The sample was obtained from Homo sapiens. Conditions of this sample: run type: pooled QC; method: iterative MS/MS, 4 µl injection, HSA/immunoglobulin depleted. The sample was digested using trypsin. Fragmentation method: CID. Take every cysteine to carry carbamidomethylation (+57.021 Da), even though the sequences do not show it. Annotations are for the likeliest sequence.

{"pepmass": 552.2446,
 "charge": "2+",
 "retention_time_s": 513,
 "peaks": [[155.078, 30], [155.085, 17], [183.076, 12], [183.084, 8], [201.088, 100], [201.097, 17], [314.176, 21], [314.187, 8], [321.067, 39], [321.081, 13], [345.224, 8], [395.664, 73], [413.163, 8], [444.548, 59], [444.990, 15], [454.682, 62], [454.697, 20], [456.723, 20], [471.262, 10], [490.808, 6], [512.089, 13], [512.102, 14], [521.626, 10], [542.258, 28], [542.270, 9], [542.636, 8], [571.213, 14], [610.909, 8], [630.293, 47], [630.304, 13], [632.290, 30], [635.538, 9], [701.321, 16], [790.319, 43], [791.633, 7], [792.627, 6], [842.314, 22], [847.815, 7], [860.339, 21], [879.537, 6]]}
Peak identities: 630.29 = y5, 790.32 = y6, 395.66 = y6++, 201.09 = b2, 314.18 = b3, 860.34 = b7, 183.08 = b2-H2O, 842.31 = b7-H2O
Best match: EALCCPEPK
Est. probability: 95%
Could also be: -
Calculated mass: 1102.4787 Da
Mass error: -3.7 ppm
Share of listed intensity explained: 39%
Bonds covered: 4 of 8
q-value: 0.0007
Source protein: C4b-binding protein alpha chain (C4BPA, P04003)
Protein positions: 361-369
Protein's organism: Homo sapiens
Cleavage: one end was not made by the enzyme